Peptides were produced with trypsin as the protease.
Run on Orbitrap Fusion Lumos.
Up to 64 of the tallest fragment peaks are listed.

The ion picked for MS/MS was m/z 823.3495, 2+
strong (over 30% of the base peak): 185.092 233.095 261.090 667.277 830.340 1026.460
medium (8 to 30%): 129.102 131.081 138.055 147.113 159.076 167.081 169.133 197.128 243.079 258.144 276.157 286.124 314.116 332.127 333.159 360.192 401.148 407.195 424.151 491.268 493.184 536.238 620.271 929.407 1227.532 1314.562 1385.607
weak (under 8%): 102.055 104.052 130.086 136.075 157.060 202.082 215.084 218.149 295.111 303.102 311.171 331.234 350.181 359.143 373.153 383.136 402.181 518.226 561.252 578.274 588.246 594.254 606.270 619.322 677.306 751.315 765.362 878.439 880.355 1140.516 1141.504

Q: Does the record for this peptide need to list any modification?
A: None to report.

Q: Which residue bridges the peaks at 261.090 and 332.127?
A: A difference of 71.037 is observed; it matches alanine (A), residue mass 71.037.

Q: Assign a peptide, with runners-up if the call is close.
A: EMASSNPVYMEMEK
Chance of being right: 99%

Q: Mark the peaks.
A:
102.055,a1
104.052,imm. M
129.102,y1-H2O
130.086,y1-NH3
131.081,AS-CO internal
136.075,imm. Y
147.113,y1
159.076,AS internal
169.133,PV-CO internal
197.128,PV internal
202.082,SN internal
233.095,a2
243.079,b2-H2O
258.144,y2-H2O
261.090,b2
276.157,y2
295.111,YM internal
311.171,NPV internal
314.116,b3-H2O
332.127,b3
360.192,PVY internal
401.148,b4-H2O
407.195,y3
424.151,YME internal
518.226,y4-H2O
536.238,y4
620.271,PVYME internal
667.277,y5
751.315,PVYMEM internal
830.340,y6
929.407,y7
1026.460,y8
1227.532,y10
1314.562,y11
1385.607,y12

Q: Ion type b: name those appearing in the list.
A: b2 and b3.

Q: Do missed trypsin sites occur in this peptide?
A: There are none.

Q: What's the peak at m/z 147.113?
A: The annotation at m/z 147.113 is y1, which stands for the last residue (K), charge 1+.

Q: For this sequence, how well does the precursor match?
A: The m/z calculates to 823.3490, so the error is +0.7 ppm.